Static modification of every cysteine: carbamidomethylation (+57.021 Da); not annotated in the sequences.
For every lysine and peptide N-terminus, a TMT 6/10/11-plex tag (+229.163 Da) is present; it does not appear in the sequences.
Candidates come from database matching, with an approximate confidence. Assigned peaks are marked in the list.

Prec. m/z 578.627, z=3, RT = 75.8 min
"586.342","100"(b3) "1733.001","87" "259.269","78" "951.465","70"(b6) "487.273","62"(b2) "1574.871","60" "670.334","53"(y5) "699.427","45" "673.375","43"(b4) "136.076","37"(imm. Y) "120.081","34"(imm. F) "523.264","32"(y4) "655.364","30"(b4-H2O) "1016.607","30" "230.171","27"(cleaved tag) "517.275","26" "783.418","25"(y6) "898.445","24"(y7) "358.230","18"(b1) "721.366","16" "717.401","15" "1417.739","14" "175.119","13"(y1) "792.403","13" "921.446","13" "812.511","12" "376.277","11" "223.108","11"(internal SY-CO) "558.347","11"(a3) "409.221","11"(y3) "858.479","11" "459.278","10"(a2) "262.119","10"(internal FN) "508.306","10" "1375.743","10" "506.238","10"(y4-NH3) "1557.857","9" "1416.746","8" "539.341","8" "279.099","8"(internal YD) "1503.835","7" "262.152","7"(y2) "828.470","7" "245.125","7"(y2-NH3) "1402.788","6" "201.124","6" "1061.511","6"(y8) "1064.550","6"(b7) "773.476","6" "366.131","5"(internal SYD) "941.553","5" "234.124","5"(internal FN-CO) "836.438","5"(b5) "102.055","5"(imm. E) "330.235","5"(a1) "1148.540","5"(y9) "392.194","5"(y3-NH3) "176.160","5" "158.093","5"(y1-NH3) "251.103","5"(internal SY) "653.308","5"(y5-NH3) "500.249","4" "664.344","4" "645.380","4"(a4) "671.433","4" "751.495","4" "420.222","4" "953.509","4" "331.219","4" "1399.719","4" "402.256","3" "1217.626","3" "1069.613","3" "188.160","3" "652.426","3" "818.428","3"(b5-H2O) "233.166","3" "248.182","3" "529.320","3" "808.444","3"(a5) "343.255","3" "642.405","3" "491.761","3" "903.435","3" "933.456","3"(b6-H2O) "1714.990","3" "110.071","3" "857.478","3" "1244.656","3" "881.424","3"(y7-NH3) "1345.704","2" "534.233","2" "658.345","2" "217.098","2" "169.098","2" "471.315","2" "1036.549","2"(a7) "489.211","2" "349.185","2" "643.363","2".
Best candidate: QEVSYDLFNFSR
Confidence: confident, 99%
Could also be: none found
Modified residues: only the fixed ones; Calculated mass: 1732.8623 Da; Protein match: Uncharacterized protein YjqC (yjqC, O34423); Protein positions: 214-225; Protein's organism: Bacillus subtilis; Observed mass: 1732.859 Da

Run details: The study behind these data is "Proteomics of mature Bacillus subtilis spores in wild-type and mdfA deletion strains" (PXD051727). Material from Bacillus subtilis PY79 was analysed. Sample conditions: strain: PY79; material: mature spores; extract: high pH reversed-phase peptide fraction; fraction: 4. Proteolysis: trypsin. Analysis was carried out on Orbitrap Fusion.